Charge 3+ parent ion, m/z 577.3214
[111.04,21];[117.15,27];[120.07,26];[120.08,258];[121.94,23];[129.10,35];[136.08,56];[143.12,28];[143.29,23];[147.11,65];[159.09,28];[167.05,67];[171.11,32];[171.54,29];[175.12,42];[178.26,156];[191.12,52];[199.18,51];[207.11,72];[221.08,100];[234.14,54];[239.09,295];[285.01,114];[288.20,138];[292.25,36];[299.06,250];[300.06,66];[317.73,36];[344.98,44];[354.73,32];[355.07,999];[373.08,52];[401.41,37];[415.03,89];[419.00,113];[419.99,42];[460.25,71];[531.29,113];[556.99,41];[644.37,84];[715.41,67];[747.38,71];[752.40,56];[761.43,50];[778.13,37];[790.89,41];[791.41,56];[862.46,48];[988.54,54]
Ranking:
1) VASPELVTAFAIAGDLR (90%)
Modified residues: none
Calculated mass: 1728.9410 Da
Share of listed intensity explained: 19%
Backbone bonds with an ion: 7 of 16
Termini: one end was not made by the enzyme
What each peak is:
[111.04,21] (n/a);[117.15,27] (n/a);[120.07,26] (n/a);[120.08,258] (immonium F);[121.94,23] (n/a);[129.10,35] (n/a);[136.08,56] (n/a);[143.12,28] (a2+);[143.29,23] (n/a);[147.11,65] (n/a);[159.09,28] (n/a);[167.05,67] (n/a);[171.11,32] (b2+);[171.54,29] (n/a);[175.12,42] (y1+);[178.26,156] (n/a);[191.12,52] (n/a);[199.18,51] (n/a);[207.11,72] (n/a);[221.08,100] (n/a);[234.14,54] (n/a);[239.09,295] (n/a);[285.01,114] (n/a);[288.20,138] (y2+);[292.25,36] (n/a);[299.06,250] (n/a);[300.06,66] (n/a);[317.73,36] (n/a);[344.98,44] (n/a);[354.73,32] (n/a);[355.07,999] (n/a);[373.08,52] (n/a);[401.41,37] (n/a);[415.03,89] (n/a);[419.00,113] (n/a);[419.99,42] (n/a);[460.25,71] (y4+);[531.29,113] (y5+);[556.99,41] (n/a);[644.37,84] (y6+);[715.41,67] (y7+);[747.38,71] (n/a);[752.40,56] (n/a);[761.43,50] (n/a);[778.13,37] (n/a);[790.89,41] (n/a);[791.41,56] (n/a);[862.46,48] (n/a);[988.54,54] (n/a)

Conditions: The proteins were cleaved with trypsin. The fragmentation method was HCD.